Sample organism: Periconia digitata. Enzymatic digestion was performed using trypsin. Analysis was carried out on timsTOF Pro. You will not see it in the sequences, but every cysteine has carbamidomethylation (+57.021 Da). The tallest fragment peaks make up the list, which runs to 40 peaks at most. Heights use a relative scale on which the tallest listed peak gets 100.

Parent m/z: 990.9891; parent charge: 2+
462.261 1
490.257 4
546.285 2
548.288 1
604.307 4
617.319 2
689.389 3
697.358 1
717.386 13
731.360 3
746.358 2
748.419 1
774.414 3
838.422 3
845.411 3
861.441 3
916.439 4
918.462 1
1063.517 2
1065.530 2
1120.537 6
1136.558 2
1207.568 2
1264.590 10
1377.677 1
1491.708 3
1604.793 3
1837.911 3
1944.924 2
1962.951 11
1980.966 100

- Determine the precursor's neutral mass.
  1979.964 Da; that is (m/z − 1.00728) times 2.

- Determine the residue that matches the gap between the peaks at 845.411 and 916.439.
  For a gap of 71.028, the match is alanine (A), with residue mass 71.037.

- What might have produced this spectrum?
  1) AAYALGGLGSGFANNAEELR: confident, 99%

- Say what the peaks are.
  {"b5": 490.257, "y4": 546.285, "b7": 604.307, "y5": 617.319, "a8": 689.389, "b8": 717.386, "y6": 731.360, "y15^2": 746.358, "b9": 774.414, "y17^2": 838.422, "y7": 845.411, "b10": 861.441, "y8": 916.439, "b11": 918.462, "y9": 1063.517, "b12": 1065.530, "y10": 1120.537, "b13": 1136.558, "y11": 1207.568, "y12": 1264.590, "y13": 1377.677, "y15": 1491.708, "y16": 1604.793, "precursor": 1980.966}